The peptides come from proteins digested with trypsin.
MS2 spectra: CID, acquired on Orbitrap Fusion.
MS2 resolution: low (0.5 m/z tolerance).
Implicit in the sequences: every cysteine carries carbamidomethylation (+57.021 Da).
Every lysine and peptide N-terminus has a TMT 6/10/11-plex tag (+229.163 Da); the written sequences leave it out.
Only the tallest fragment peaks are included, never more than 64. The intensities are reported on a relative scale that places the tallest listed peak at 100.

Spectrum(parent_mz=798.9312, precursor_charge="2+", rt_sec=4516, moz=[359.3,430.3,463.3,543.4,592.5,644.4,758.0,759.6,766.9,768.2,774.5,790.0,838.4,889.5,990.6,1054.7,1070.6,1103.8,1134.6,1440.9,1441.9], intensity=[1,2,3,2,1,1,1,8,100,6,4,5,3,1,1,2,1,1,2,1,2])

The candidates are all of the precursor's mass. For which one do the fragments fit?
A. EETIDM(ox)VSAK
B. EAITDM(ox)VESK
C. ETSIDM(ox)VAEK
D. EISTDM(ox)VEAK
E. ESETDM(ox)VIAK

B.

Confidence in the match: secure
Assigned peaks:
b5	759.6
precursor-H2O²⁺	790.0
y5	838.4
y2	463.3
b3	543.4
y7	1054.7
b8	1134.6
b2	430.3
y3	592.5
b4	644.4